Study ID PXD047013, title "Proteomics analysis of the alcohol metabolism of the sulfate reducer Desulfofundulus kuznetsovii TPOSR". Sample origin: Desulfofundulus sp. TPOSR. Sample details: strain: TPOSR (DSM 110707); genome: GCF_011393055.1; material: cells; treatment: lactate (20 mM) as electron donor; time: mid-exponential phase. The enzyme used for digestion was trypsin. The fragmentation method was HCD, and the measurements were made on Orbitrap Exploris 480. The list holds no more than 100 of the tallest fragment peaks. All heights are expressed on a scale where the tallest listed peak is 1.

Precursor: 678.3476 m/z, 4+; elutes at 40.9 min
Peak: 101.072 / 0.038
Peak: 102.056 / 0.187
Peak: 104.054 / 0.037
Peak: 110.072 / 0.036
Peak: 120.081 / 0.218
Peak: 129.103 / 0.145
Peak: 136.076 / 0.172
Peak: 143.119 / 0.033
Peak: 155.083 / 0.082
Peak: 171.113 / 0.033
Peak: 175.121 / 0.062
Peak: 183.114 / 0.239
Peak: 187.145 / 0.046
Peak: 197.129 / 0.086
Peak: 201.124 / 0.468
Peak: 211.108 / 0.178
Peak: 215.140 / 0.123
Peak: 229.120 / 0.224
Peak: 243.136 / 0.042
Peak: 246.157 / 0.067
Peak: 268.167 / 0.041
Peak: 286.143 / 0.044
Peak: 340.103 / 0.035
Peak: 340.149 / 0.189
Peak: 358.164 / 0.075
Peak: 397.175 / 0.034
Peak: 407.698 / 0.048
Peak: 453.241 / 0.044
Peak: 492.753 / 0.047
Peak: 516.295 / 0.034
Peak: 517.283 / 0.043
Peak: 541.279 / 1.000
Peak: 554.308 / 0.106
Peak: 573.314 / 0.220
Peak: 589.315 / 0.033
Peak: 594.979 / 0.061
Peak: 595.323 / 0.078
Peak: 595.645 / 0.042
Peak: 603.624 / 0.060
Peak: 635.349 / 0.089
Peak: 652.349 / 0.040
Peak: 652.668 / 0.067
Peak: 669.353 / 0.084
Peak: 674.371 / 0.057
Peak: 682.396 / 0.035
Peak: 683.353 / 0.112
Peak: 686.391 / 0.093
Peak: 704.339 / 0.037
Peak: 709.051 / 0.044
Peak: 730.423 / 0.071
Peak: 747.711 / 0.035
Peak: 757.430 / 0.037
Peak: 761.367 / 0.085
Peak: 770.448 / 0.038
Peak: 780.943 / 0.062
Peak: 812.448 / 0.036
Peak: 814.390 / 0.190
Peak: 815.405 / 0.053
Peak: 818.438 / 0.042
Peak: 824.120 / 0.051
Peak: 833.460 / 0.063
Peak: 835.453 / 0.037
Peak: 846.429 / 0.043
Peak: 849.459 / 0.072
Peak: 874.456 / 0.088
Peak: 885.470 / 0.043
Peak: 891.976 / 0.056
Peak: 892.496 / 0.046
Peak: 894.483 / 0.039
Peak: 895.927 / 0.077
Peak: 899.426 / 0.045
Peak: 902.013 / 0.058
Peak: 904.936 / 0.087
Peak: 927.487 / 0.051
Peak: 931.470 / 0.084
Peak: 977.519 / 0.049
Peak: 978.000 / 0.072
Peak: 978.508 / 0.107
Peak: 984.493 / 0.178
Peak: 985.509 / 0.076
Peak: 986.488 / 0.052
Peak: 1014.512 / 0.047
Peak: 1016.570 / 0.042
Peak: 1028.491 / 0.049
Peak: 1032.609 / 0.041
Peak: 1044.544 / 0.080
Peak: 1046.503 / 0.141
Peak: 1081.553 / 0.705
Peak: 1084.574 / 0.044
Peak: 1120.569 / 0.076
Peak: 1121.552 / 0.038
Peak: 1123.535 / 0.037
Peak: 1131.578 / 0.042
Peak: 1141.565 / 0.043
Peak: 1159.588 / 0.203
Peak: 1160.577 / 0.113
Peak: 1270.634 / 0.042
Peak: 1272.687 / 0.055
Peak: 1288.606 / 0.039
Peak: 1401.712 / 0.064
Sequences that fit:
* EVEIDGIGDGRDIFIPGIMEHIER (confidence 99%)
Modifications: none
Formula: C118H188N32O39S
Theoretical neutral mass: 2709.3432 Da
Error: +6.7 ppm
Explained intensity: 54%
Bond coverage: 13 of 23
Source protein: Carbamoyl phosphate synthase large chain (carB, A0A1M6J1Q2)
Protein positions: 754-777
Stretches of unproven order: E1-V2, D5-I7, G8-D9, G10-R11, D12-I15, H21-E23
Fragment assignments:
102.056  a1
104.054  Imm-M
110.072  Imm-H
120.081  Imm-F
143.119  internal GI-CO
155.083  internal PG
171.113  internal GI
175.121  y1
201.124  a2
211.108  b2-H2O
215.140  internal EI-CO
229.120  b2
243.136  internal EI
268.167  internal IPG
286.143  internal IDG
340.149  b3-H2O
358.164  b3
407.698  y6(2+)
453.241  b4-H2O
492.753  y8(2+)
541.279  y9(2+)
554.308  y4
589.315  y10-NH3(2+)
594.979  y15(3+)
683.353  y5
814.390  y6
815.405  b15(2+)
891.976  y15(2+)
927.487  y7
978.000  y17(2+)
978.508  y17(2+) isotope
984.493  y8
1014.512  b19(2+)
1081.553  y9
1120.569  y20(2+)
1123.535  b11-H2O
1141.565  b11
Further peaks fit a co-eluting peptide: AAAQAVGLPLYQYLGGVNAR [z=3] - y2 246.157, y5 516.295, y6 573.314, b8 682.396, y8 849.459, y9 977.519